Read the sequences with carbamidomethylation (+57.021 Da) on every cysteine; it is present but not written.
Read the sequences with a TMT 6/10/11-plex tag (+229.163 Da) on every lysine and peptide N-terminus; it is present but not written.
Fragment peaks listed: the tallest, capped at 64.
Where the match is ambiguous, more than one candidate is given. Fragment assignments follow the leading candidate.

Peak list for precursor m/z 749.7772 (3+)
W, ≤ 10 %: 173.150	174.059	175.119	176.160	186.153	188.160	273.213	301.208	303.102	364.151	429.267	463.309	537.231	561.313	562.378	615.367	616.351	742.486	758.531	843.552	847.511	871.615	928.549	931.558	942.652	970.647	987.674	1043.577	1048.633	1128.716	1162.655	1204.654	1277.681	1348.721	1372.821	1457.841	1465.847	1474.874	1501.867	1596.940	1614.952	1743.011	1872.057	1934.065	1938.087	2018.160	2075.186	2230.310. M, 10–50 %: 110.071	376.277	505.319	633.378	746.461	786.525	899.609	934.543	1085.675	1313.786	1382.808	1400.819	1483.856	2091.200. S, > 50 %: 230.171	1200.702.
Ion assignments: y1 +K at 376.277, y2 +E at 505.319, y3 +Q at 633.378, y4 +L at 746.461, y5 +T at 847.511, y6 +S at 934.543, y8 +DL at 1162.655, y9 +D at 1277.681, y10 +A at 1348.721, b1 +A at 301.208, b2 +Q at 429.267, b3 +K at 786.525, b4 +L at 899.609, b5 +A at 970.647, b6 +D at 1085.675, b7 +D at 1200.702, b8 +L at 1313.786, b9 +S at 1400.819, b10 +T at 1501.867, b11 +L at 1614.952, b12 +Q at 1743.011, b13 +E at 1872.057, y3-H2O at 615.367, y3-NH3 at 616.351, b9-H2O at 1382.808, b10-H2O at 1483.856, b11-H2O at 1596.940, a1 at 273.213, a3 at 758.531, a4 at 871.615, a5 at 942.652, a9 at 1372.821, whole tag at 230.171
Top candidate: AQKLADDLSTLQEK 99%
Modified residues: only the fixed ones; Formula: C90[13C]12H174N21[15N]3O31; Theoretical neutral mass: 2246.3090 Da; Share of listed intensity explained: 72%; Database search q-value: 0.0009

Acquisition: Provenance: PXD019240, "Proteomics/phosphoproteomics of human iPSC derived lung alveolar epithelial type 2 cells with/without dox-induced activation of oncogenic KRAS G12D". The sample originates from Homo sapiens. Experimental condition: strain: iPSC line with NKX2-1 GFP and SFTPC tdTomato reporters; material: iPSC-derived alveolar epithelial type 2 cells; genotype: doxycycline-inducible KRAS G12D in AAVS1; extract: whole proteome; tmt mix: doxycycline vs vehicle. Enzyme used for proteolysis: trypsin. Instrument of acquisition: Q Exactive HF-X. The software merged each recognised isotope cluster into one peak at charge 1.